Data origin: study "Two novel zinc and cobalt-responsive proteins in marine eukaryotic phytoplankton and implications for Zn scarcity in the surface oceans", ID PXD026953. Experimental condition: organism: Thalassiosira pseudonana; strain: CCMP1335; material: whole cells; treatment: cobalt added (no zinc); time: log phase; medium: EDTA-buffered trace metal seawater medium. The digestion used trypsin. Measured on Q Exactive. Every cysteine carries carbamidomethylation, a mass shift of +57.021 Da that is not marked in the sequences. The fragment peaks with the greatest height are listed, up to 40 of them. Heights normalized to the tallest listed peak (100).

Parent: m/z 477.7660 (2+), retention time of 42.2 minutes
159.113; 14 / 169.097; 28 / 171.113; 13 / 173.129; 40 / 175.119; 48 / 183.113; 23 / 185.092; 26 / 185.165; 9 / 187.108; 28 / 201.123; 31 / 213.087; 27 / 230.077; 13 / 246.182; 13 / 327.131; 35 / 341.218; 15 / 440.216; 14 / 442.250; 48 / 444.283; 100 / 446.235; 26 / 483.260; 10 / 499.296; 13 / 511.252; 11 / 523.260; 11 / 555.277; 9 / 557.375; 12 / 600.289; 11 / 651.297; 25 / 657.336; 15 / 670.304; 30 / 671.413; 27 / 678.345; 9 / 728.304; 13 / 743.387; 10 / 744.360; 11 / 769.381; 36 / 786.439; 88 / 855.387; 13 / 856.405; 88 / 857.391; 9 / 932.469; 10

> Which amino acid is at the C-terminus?
K, lysine.

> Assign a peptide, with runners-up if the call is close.
APDNLPTVK (prob. 99%)

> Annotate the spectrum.
b2 = 169.097 | y2 = 246.182 | internal PDN = 327.131 | internal PDNL = 440.216 | y8^2 = 442.250 | y4 = 444.283 | a5 = 483.260 | b5 = 511.252 | y5 = 557.375 | y6 = 671.413 | y7 = 786.439

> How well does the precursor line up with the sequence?
Compared with the calculated m/z (477.7664), the error amounts to -0.8 ppm.

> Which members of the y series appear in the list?
y2, y4, y5, y6, y7 and y8.

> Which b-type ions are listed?
b2 and b5.